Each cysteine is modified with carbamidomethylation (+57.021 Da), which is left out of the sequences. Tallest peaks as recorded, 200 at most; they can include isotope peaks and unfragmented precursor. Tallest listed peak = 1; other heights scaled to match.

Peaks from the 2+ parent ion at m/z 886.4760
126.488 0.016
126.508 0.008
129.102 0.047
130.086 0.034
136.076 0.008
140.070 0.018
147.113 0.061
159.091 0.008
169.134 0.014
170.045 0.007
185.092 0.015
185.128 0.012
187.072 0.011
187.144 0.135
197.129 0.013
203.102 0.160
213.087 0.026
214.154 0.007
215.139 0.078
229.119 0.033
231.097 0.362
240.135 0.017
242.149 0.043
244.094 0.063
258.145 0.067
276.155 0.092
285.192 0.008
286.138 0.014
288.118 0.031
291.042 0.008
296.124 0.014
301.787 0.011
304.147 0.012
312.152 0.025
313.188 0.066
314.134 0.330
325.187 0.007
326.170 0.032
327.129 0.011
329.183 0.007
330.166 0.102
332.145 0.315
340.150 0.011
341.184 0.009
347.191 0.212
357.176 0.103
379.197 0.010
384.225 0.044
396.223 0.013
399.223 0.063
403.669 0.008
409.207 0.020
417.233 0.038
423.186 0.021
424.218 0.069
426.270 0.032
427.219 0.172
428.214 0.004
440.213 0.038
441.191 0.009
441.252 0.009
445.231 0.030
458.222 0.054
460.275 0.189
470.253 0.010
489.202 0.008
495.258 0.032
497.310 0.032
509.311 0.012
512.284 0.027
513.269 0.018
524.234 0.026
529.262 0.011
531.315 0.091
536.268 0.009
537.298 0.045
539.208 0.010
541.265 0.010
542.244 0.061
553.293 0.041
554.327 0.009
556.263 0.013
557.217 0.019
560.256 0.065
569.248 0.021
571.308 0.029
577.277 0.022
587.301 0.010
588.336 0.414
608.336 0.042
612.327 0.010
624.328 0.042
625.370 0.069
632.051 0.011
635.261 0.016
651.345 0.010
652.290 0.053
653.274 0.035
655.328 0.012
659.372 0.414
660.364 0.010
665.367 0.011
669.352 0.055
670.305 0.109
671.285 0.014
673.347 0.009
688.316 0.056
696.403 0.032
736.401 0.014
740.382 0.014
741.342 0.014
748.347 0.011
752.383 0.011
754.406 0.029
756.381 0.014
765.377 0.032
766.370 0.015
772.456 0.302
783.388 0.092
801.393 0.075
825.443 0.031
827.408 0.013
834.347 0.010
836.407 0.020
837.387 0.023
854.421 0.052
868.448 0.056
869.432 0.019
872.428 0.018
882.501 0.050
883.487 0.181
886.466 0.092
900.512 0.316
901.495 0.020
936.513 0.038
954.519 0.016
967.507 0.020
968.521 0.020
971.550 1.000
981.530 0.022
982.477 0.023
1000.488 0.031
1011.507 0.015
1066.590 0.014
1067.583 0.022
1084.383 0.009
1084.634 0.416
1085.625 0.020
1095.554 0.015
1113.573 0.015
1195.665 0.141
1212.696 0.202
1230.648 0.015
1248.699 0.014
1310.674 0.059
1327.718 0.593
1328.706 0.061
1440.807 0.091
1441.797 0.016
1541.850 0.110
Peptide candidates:
1. TETIDQLAQLAGALAEK: 0.99
Modified residues: none
Elemental formula: C76H130N20O28
Monoisotopic mass: 1770.9363 Da
Explained intensity: 79%
Bonds covered: 15 of 16
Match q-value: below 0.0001
Protein: Protein transport protein SEC31 (SMACR_06728, A0A8S8ZL78)
Location: 1172-1188
Observed mass: 1770.937 Da
Fragment annotation: 129.102 y1-H2O; 130.086 y1-NH3; 147.113 y1; 185.128 int LA; 187.144 int TI-CO; 197.129 int TI-H2O; 203.102 a2; 213.087 b2-H2O; 214.154 int QL-CO; 215.139 int TI; 229.119 int ID; 231.097 b2; 242.149 int QL; 244.094 int DQ; 258.145 y2-H2O; 276.155 y2; 304.147 a3; 313.188 int QLA; 314.134 b3-H2O; 329.183 y3-H2O; 330.166 y3-NH3; 332.145 b3; 347.191 y3; 357.176 int IDQ; 384.225 int AQLA; 417.233 a4; 426.270 int LAQL; 427.219 b4-H2O; 428.214 int DQLA; 445.231 b4; 458.222 int TIDQ; 460.275 y4; 531.315 y5; 542.244 b5-H2O; 560.256 b5; 571.308 y6-NH3; 588.336 y6; 659.372 y7; 670.305 b6-H2O; 671.285 b6-NH3; 688.316 b6; 772.456 y8; 783.388 b7-H2O; 801.393 b7; 854.421 b8-H2O; 872.428 b8; 882.501 y9-H2O; 883.487 y9-NH3; 900.512 y9; 954.519 y10-NH3; 971.550 y10; 982.477 b9-H2O; 1000.488 b9; 1084.634 y11; 1095.554 b10-H2O; 1113.573 b10; 1195.665 y12-NH3; 1212.696 y12; 1327.718 y13; 1440.807 y14; 1541.850 y15

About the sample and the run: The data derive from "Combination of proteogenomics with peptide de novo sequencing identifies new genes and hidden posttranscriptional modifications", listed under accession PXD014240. organism=Sordaria macrospora. Sample conditions: strain: R19027 (wild type); genotype: wild type; genome: PRJNA391581; material: mycelium; time: 7 days; medium: BMM liquid medium; method: trypsin digestion, pH 8. Digest: trypsin.